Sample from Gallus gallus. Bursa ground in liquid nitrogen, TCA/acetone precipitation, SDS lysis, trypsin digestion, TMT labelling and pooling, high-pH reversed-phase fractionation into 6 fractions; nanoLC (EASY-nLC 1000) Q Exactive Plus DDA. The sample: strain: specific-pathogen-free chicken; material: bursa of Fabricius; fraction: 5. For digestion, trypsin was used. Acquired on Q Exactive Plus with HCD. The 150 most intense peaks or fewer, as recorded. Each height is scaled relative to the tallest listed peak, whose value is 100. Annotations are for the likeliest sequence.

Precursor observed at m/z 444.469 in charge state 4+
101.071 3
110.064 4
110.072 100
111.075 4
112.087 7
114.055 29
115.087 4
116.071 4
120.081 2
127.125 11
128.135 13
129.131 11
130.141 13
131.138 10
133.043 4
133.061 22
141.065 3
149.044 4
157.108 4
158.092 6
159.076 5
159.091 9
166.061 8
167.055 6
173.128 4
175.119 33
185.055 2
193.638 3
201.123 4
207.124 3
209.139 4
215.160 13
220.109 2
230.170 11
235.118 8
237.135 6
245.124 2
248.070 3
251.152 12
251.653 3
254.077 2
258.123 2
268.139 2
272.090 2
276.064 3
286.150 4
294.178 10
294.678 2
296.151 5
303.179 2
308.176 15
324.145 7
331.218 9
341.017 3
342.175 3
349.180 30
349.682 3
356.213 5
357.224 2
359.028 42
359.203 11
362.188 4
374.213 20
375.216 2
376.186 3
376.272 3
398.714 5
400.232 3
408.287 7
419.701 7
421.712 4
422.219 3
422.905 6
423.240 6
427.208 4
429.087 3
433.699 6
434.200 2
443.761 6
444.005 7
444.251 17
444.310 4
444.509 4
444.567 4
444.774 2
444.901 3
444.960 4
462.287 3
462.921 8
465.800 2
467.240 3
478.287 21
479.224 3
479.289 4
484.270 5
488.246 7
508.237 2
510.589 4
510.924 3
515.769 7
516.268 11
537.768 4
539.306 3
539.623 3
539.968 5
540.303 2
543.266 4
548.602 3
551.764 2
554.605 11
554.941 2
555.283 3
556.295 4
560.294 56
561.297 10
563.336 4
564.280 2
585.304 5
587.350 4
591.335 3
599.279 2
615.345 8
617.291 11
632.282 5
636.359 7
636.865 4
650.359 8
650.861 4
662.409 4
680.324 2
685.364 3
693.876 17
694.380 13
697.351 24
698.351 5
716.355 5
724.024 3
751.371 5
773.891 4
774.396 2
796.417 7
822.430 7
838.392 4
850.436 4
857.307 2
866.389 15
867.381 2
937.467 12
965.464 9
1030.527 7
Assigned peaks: imm. Q 101.071, imm. H 110.072, imm. H isotope 111.075, imm. R-NH3 112.087, b1 114.055, reporter 127.125, reporter 128.135, reporter 129.131, reporter 130.141, reporter 131.138, imm. C(cam) 133.043, y1-H2O 157.108, y1-NH3 158.092, imm. W 159.091, int(SL-CO) 173.128, y1 175.119, int(SL) 201.123, int(PH-CO) 207.124, int(HV-CO) 209.139, int(PH) 235.118, int(HV) 237.135, int(C(+57.02)S) 248.070, int(WA) 258.123, int(DC(+57.02)) 276.064, y2-NH3 286.150, int(HW-CO) 296.151, y2 303.179, int(HW) 324.145, y5^2 349.180, y5^2 isotope 349.682, int(SLR) 357.224, y3 374.213, y3 isotope 375.216, y6^2 398.714, y11^3 462.921, y7^2 467.240, y8^2 515.769, y12^3 516.268, y4-NH3 543.266, y13^3 554.605, y13^3 isotope 554.941, y4 560.294, y4 isotope 561.297, y9-NH3^2 585.304, b10-H2O^2 599.279, y10^2 650.359, y10^2 isotope 650.861, y5-NH3 680.324, y11-NH3^2 685.364, y11^2 693.876, y11^2 isotope 694.380, y5 697.351, y5 isotope 698.351, y12^2 773.891, y12^2 isotope 774.396, y6 796.417, y8 1030.527
Best hit: (+42.01)-ADC(+57.02)SLRPHVHWAQR (prob. 0.99)
PTMs: acetylation on the N-terminus and carbamidomethylation on C3
Chemical formula: C76H115N27O21S
Explained intensity: 53%
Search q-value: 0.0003
Protein's organism: Gallus gallus
Stretches of unproven order: L5-R6
Further peaks fit a co-eluting peptide: (+229.16)-TFHVEEPSR (3+, m/z 444.24): y3 359.203, b2 478.287, y4 488.246, b3 615.345, y5 617.291, y6 716.355